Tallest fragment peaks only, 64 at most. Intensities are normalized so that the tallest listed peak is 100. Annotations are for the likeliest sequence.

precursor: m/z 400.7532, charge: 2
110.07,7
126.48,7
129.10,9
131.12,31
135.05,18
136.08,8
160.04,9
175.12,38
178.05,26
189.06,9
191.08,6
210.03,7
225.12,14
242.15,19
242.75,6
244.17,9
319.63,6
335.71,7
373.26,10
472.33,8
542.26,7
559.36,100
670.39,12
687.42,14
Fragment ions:
y1 175.12
y3 373.26
y4 472.33
y5 559.36
y6 687.42
b2 242.15
y6-NH3 670.39
b2-NH3 225.12
Best match: LQSVVVR, very strong, 99%
Chemical formula: C35H65N11O10; Precursor mass error: +0.3 ppm; Matched intensity: 56%; Protein: Thyroid hormone receptor-associated protein 3 (THRAP3, Q9Y2W1); Observed mass: 799.492 Da; Specificity: one end was not made by the enzyme

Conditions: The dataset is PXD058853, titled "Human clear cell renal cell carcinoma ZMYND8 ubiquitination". The sample was obtained from Homo sapiens. Sample conditions: strain: HEK293T; material: cell lysate immunoprecipitate; genotype: overexpression of tagged ZMYND8, ubiquitin and SPOP. The peptides result from digestion with trypsin. MS used: LTQ Orbitrap Elite. The peak lists were processed by MaxQuant, which moves fragments of known charge to their 1+ m/z.